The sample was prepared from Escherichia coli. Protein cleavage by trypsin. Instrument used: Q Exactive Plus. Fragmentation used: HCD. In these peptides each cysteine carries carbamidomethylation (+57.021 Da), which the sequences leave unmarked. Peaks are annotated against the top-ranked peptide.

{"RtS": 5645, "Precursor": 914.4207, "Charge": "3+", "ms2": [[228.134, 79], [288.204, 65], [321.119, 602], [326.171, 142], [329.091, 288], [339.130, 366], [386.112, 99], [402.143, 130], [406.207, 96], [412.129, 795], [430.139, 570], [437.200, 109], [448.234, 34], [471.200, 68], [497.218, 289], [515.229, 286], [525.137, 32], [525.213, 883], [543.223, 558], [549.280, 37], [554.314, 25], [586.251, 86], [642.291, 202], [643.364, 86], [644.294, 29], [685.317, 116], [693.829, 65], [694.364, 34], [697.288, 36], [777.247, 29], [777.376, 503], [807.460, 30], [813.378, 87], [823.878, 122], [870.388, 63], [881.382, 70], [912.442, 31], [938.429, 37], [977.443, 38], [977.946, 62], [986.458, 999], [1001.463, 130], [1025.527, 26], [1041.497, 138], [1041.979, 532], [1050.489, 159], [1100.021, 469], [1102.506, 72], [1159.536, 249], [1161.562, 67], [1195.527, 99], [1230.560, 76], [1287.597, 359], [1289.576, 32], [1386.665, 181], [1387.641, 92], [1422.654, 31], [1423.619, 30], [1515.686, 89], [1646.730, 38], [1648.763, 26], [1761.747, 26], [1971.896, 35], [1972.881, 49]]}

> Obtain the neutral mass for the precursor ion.
The neutral mass is 2740.240 Da, from (m/z − 1.00728) × 3.

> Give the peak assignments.
288.20 y2 +LR, 448.23 y3 +C, 549.28 y4 +T, 777.38 y6 +PM, 1001.46 y8 +SH, 1102.51 y9 +T, 1159.54 y10 +G, 1230.56 y11 +A, 1287.60 y12 +G, 644.29 y12++, 1386.67 y13 +V, 693.83 y13++, 1515.69 y14 +E, 1646.73 y15 +M, 823.88 y15++, 1761.75 y16 +D, 881.38 y16++, 1971.90 y18 +PL, 986.46 y18++, 1050.49 y19++ +Q, 1100.02 y20++ +V, 329.09 b3 +[Gln->pyro-Glu]-QGC, 430.14 b4 +T, 543.22 b5 +I, 642.29 b6 +V, 685.32 y13-NH3++, 977.44 y18-H2O++, 977.95 y18-NH3++, 1041.50 y19-H2O++, 1041.98 y19-NH3++, 412.13 b4-H2O, 525.21 b5-H2O, 402.14 a4, 515.23 a5, 228.13 int. VQ, 326.17 int. PLD, 586.25 int. PLDME

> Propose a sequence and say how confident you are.
[Gln->pyro-Glu]-QGCTIVQPLDMEVGAGTSHPMTCLR (confident)

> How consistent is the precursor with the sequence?
Theoretical m/z 914.4220; mass error -1.4 ppm.